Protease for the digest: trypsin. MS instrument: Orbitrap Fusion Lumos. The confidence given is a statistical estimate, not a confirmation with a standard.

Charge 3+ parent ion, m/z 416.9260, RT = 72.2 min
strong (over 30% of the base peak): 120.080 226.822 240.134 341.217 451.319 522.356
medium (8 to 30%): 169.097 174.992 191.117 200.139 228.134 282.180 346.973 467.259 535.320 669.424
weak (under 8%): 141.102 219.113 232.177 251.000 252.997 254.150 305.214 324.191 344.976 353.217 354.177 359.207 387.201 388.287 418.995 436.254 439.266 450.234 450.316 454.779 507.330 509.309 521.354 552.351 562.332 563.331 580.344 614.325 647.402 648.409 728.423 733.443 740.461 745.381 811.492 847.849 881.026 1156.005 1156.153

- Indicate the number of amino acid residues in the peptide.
  9 residues in total.

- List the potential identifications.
  1. NLLPAAFAK[TMTpro], 0.99

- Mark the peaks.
  451.32 [y(1)], 120.08 [imm(F)], 522.36 [y(2)], 240.13 [internal PAA], 341.22 [b(3)], 200.14 [a(2)], 228.13 [b(2)], 169.10 [internal PA], 669.42 [y(3)], 282.18 [internal LPA], 191.12 [internal AF-CO], 740.46 [y(4)], 305.21 [whole tag], 387.20 [internal PAAF], 552.35 [a(6)], 141.10 [internal PA-CO], 580.34 [b(6)], 353.22 [internal LPAA], 324.19 [b(3)-NH3], 454.78 [y(6)^2], 219.11 [internal AF], 811.49 [y(5)], 509.31 [b(5)], 562.33 [b(6)-H2O]

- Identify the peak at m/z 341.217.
  mz=341.217; ion=b(3); description=the first 3 residues (NLL), charge 1+